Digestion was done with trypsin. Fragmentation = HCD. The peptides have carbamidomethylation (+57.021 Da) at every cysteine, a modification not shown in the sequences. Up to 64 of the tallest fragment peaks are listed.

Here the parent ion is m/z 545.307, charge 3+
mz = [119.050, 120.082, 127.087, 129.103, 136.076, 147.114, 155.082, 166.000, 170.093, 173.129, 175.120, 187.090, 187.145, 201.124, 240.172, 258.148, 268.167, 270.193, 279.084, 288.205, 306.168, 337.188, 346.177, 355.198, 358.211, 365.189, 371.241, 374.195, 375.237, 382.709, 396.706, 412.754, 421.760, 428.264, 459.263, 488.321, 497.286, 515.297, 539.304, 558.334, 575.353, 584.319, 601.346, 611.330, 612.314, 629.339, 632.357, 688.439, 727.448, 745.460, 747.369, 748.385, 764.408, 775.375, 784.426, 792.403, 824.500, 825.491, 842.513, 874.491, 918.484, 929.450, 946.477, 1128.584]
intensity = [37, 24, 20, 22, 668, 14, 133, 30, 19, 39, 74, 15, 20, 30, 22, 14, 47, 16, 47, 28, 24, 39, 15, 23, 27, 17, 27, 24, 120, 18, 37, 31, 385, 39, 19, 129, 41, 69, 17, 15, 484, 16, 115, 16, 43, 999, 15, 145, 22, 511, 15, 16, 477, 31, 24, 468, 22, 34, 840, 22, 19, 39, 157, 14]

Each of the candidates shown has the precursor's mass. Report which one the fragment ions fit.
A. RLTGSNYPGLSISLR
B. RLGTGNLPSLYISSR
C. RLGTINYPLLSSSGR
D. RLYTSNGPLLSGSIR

A, peptide RLTGSNYPGLSISLR. How many b and y ions match? 17 for A, 3 for B, 3 for C and 9 for D.

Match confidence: very high, 99%
What each peak is: 175.120 (y1); 288.205 (y2); 375.237 (y3); 488.321 (y4); 575.353 (y5); 688.439 (y6); 745.460 (y7); 842.513 (y8); 421.760 (y8^2); 270.193 (b2); 371.241 (b3); 428.264 (b4); 515.297 (b5); 629.339 (b6); 792.403 (b7); 396.706 (b7^2); 946.477 (b9); 358.211 (y3-NH3); 727.448 (y7-H2O); 824.500 (y8-H2O); 825.491 (y8-NH3); 412.754 (y8-H2O^2); 127.087 (b2-NH3^2); 497.286 (b5-H2O); 611.330 (b6-H2O); 612.314 (b6-NH3); 306.168 (b6-H2O^2); 775.375 (b7-NH3); 929.450 (b9-NH3); 1128.584 (b11-H2O); 601.346 (a6); 764.408 (a7); 918.484 (a9); 539.304 (parent-H2O^3); 155.082 (int PG); 173.129 (int LS-CO); 201.124 (int LS); 258.148 (int GLS); 268.167 (int PGL); 355.198 (int PGLS); 136.076 (imm. Y)